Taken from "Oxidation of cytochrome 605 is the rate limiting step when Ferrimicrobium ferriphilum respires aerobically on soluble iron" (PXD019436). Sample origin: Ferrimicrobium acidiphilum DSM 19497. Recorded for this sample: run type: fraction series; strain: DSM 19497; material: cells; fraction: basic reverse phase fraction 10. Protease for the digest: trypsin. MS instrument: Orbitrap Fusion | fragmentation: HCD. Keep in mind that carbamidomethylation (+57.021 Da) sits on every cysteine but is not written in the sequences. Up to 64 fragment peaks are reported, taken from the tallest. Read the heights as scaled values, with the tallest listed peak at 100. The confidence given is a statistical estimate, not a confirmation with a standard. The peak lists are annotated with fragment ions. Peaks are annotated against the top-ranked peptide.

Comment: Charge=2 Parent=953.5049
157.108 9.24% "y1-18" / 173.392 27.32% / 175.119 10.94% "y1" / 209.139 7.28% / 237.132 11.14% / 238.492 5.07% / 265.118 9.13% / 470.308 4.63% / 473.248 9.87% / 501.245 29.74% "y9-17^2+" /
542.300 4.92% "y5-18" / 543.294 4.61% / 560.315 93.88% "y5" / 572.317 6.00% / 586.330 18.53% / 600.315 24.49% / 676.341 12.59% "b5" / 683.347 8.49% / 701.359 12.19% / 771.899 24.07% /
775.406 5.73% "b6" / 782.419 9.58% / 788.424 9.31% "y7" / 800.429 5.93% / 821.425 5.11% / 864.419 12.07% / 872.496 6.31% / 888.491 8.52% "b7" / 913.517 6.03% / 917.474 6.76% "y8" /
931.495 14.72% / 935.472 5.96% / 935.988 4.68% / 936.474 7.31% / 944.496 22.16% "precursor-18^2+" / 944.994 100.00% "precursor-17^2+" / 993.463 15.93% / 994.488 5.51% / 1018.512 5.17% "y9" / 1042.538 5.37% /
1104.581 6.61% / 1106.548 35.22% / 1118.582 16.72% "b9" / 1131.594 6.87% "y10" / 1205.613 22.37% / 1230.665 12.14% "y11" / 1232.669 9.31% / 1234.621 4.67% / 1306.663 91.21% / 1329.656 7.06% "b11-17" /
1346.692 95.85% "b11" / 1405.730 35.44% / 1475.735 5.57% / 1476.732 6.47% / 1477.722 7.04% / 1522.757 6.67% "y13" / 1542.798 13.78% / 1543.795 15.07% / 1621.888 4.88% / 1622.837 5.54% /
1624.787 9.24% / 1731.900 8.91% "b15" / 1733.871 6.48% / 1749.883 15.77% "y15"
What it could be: {"RQVYEVLTELDQGSLR": "99%"}
Modified residues: none
Elemental formula: C82H136N24O28
Calculated monoisotopic mass: 1904.9956 Da
Precursor mass error: -0.2 ppm
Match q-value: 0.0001
Protein's organism: Ferrimicrobium acidiphilum
Observed mass: 1904.995 Da
Order not shown by the fragments: Q2-V3, Y4-E5, L10-D11, Q12-L15
Likely interfering peptide: TYVHVTVLEYDSGGPLR [z=2] - 265.118 -> b2; 586.330 -> y6; 600.315 -> b5; 701.359 -> b6; 800.429 -> b7; 864.419 -> y8; 913.517 -> b8; 993.463 -> y9; 1106.548 -> y10; 1205.613 -> b10; 1306.663 -> y12; 1405.730 -> y13